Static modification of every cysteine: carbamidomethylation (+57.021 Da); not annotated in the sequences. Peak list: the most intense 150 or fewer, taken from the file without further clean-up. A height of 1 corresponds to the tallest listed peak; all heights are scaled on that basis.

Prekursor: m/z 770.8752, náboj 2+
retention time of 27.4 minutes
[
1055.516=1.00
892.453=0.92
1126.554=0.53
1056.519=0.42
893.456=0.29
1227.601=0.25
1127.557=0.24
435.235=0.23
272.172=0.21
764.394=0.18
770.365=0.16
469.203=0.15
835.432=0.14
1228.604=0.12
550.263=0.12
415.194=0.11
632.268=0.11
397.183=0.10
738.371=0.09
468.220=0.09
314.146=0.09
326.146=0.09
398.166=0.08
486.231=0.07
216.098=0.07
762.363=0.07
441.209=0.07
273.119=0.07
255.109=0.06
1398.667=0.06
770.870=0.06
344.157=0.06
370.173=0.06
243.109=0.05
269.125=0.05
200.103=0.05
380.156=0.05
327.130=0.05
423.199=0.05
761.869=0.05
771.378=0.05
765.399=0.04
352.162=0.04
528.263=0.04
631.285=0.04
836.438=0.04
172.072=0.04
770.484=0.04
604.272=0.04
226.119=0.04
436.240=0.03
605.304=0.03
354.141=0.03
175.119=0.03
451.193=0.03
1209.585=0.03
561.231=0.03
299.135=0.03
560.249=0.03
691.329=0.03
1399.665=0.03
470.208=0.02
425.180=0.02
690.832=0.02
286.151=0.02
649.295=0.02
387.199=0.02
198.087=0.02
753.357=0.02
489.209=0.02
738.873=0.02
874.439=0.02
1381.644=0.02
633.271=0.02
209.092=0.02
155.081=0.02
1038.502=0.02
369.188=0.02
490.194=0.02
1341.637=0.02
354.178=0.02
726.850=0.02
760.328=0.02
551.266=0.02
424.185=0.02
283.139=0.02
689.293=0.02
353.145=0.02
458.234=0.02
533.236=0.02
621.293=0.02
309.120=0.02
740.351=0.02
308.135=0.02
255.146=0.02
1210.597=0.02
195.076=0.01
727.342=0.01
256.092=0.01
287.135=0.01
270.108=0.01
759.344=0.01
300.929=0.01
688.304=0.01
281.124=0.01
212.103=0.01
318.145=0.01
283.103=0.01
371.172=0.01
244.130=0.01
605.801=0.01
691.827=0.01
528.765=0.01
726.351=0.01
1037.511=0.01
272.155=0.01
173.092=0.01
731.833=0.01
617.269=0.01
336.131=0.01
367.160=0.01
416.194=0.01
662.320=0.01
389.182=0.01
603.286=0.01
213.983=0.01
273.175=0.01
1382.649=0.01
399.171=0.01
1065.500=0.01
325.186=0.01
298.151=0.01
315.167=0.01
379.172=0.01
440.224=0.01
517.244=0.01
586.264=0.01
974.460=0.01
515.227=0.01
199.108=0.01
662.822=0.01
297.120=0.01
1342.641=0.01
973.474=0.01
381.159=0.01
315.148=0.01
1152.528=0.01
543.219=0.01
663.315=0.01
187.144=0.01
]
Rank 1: AAGNTAYGAK[hydroxyisobutyryl]DYPR (prob. 90%)
Chemical formula: C67H101N19O23
Precursor mass error: +2.6 ppm
Explained intensity: 82%
Backbone bonds with an ion: 12 of 13
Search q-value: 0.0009
Residues whose order the peaks leave open: none
Peak assignments: int TA-H2O 155.081, int GN 172.072, int TA 173.092, y1 175.119, int NT-H2O 198.087, b3 200.103, int NT 216.098, int AGN 243.109, int GNT-H2O 255.109, y2-NH3 255.146, int NTA-H2O 269.125, y2 272.172, int GNT 273.119, y2 isotope 273.175, a4 286.151, int NTA 287.135, b4-NH3 297.120, b4 314.146, b4 isotope 315.148, int AGNT 344.157, a5 387.199, b5-H2O 397.183, b5-NH3 398.166, b5-NH3 isotope 399.171, b5 415.194, b5 isotope 416.194, y3 435.235, y3 isotope 436.240, a6 458.234, b6-H2O 468.220, b6-NH3 469.203, b6-NH3 isotope 470.208, b6 486.231, y8^2+ 528.263, y8^2+ isotope 528.765, y4-NH3 533.236, y4 550.263, y4 isotope 551.266, y10-H2O^2+ 605.304, y10-H2O^2+ isotope 605.801, b7-H2O 631.285, b7-NH3 632.268, b7-NH3 isotope 633.271, b7 649.295, y11-H2O^2+ 662.320, y11-H2O^2+ isotope 662.822, b8-H2O 688.304, b8-NH3 689.293, y12-H2O^2+ 690.832, y12-NH3^2+ 691.329, y12-NH3^2+ isotope 691.827, y13-H2O^2+ 726.351, y13-H2O^2+ isotope 726.850, b9-H2O 759.344, b9-NH3 760.328, p-H2O^2+ 761.869, p-NH3^2+ 762.363, y5 764.394, y5 isotope 765.399, p^2+ 770.870, p^2+ isotope 771.378, y6 835.432, y6 isotope 836.438, y7-H2O 874.439, y7 892.453, y7 isotope 893.456, b10-H2O 973.474, b10-NH3 974.460, y8-H2O 1037.511, y8 1055.516, y8 isotope 1056.519, y9 1126.554, y9 isotope 1127.557, y10-H2O 1209.585, y10-H2O isotope 1210.597, y10 1227.601, y10 isotope 1228.604, y11 1341.637, y11 isotope 1342.641, y12-NH3 1381.644, y12-NH3 isotope 1382.649, y12 1398.667, y12 isotope 1399.665

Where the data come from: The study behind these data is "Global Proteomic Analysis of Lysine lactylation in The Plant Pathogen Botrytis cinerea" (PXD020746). Sample details: organism: Botrytis cinerea; strain: B05.10; material: mycelium; genotype: wild type; medium: YEPD; extract: anti-lactyllysine enriched tryptic peptides. The enzyme used for digestion was trypsin. Spectra were acquired by HCD fragmentation; the instrument was Q Exactive HF.